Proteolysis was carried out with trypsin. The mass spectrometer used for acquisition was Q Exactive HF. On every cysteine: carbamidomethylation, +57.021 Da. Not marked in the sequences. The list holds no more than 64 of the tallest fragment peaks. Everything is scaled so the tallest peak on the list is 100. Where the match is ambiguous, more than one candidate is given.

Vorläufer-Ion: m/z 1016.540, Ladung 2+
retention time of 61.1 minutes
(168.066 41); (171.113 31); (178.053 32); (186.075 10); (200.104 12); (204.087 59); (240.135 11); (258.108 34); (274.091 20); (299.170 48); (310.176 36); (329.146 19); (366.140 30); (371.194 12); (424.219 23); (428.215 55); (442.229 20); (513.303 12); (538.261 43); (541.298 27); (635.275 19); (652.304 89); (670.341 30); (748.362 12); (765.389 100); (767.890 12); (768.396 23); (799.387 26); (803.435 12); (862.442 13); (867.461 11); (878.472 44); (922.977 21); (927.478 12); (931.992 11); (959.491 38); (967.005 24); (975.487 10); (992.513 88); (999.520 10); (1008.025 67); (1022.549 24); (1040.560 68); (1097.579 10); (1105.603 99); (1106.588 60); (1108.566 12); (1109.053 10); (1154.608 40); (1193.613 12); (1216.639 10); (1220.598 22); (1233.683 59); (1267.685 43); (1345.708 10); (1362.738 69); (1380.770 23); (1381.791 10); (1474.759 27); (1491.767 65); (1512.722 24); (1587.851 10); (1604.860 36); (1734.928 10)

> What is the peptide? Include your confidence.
{"VAQELEEKLNILNNNYK": 0.99}

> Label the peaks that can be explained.
310.176	y2
424.219	y3
538.261	y4
652.304	y5
765.389	y6
878.472	y7
992.513	y8
1105.603	y9
1233.683	y10
1362.738	y11
1491.767	y12
1604.860	y13
867.461	y14^2
967.005	y16^2
171.113	b2
299.170	b3
428.215	b4
541.298	b5
670.341	b6
799.387	b7
927.478	b8
1040.560	b9
1154.608	b10
1267.685	b11
1380.770	b12
635.275	y5-NH3
748.362	y6-NH3
975.487	y8-NH3
1345.708	y11-NH3
1474.759	y12-NH3
1587.851	y13-NH3
922.977	y15-NH3^2
1022.549	b9-H2O
513.303	a5
1008.025	prec-NH3^2
200.104	internal-AQ
258.108	internal-QE
329.146	internal-AQE
371.194	internal-QEL
442.229	internal-AQEL

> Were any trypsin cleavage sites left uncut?
Cleavage did not occur after K8; the total is 1.

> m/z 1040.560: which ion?
Identity of m/z 1040.560: b9 - the first 9 residues (VAQELEEKL), charge 1+.